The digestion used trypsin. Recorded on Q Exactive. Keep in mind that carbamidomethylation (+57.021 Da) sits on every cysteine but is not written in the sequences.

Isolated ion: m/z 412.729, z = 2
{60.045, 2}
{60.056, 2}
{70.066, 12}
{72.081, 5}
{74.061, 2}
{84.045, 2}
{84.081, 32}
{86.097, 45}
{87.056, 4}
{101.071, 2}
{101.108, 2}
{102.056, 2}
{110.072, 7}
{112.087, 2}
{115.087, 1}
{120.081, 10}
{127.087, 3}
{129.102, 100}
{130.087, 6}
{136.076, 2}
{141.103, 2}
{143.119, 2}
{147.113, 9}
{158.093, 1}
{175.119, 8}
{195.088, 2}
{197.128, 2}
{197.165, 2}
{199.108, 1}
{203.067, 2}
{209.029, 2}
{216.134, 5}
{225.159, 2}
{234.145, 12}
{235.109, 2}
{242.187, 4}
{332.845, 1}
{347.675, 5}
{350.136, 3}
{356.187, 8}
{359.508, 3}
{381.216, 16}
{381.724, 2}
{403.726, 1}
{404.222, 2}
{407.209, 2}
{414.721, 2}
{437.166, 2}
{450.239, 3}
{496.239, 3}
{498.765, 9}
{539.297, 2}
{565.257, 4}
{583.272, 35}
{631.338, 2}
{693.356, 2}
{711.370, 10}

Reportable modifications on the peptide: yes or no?
Negative.

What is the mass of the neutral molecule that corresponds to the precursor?
823.443 Da, from (m/z − 1.00728) × 2.

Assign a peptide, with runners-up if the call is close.
LKSDFSK
Confidence: 0.99
Competing matches: n/a

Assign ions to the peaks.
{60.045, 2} immonium S
{60.056, 2} ?
{70.066, 12} ?
{72.081, 5} ?
{74.061, 2} ?
{84.045, 2} ?
{84.081, 32} immonium K-NH3
{86.097, 45} immonium L/I
{87.056, 4} ?
{101.071, 2} ?
{101.108, 2} immonium K
{102.056, 2} ?
{110.072, 7} ?
{112.087, 2} ?
{115.087, 1} ?
{120.081, 10} immonium F
{127.087, 3} ?
{129.102, 100} y1-H2O+
{130.087, 6} y1-NH3+
{136.076, 2} ?
{141.103, 2} ?
{143.119, 2} ?
{147.113, 9} y1+
{158.093, 1} ?
{175.119, 8} ?
{195.088, 2} ?
{197.128, 2} ?
{197.165, 2} ?
{199.108, 1} ?
{203.067, 2} internal SD
{209.029, 2} ?
{216.134, 5} y2-H2O+
{225.159, 2} b2-NH3+
{234.145, 12} y2+
{235.109, 2} internal FS
{242.187, 4} b2+
{332.845, 1} ?
{347.675, 5} y6-NH3++
{350.136, 3} internal SDF
{356.187, 8} y6++
{359.508, 3} ?
{381.216, 16} y3+
{381.724, 2} ?
{403.726, 1} p-H2O++
{404.222, 2} ?
{407.209, 2} ?
{414.721, 2} ?
{437.166, 2} internal SDFS
{450.239, 3} ?
{496.239, 3} y4+
{498.765, 9} ?
{539.297, 2} ?
{565.257, 4} y5-H2O+
{583.272, 35} y5+
{631.338, 2} ?
{693.356, 2} y6-H2O+
{711.370, 10} y6+